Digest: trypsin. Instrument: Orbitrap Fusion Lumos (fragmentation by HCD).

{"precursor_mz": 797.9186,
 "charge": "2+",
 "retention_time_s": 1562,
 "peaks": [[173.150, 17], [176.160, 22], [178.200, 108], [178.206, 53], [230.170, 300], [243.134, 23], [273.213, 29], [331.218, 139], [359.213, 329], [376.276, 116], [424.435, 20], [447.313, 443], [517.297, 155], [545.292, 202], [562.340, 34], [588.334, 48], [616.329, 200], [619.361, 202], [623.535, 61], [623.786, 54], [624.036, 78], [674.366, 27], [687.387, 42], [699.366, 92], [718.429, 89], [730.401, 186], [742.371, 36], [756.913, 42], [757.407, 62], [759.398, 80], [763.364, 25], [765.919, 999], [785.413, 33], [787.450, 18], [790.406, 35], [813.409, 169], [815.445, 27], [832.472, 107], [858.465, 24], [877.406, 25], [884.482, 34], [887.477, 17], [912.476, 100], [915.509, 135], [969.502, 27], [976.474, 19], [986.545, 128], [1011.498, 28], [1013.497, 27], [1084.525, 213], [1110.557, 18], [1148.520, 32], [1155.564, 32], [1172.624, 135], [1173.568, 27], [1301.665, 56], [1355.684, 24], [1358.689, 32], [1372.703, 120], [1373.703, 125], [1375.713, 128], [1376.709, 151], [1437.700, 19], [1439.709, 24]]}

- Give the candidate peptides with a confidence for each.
  [TMT6plex]-EWAM[Oxidation]NVGDAK[TMT6plex], probability 99%

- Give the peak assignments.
  intact tag 230.170
a1 331.218
b1 359.213
y1 376.276
y2 447.313
a2 517.297
b2 545.292
y3 562.340
a3 588.334
b3 616.329
y4 619.361
b4-CH4SO 699.366
y5 718.429
b4 763.364
p-CH4SO++ 765.919
b5-CH4SO 813.409
y6-NH3 815.445
y6 832.472
b5 877.406
b6-CH4SO 912.476
y7-CH4SO 915.509
b7-CH4SO 969.502
b6 976.474
y8-CH4SO 986.545
b8-CH4SO 1084.525
b8 1148.520
b9-CH4SO 1155.564
y9-CH4SO 1172.624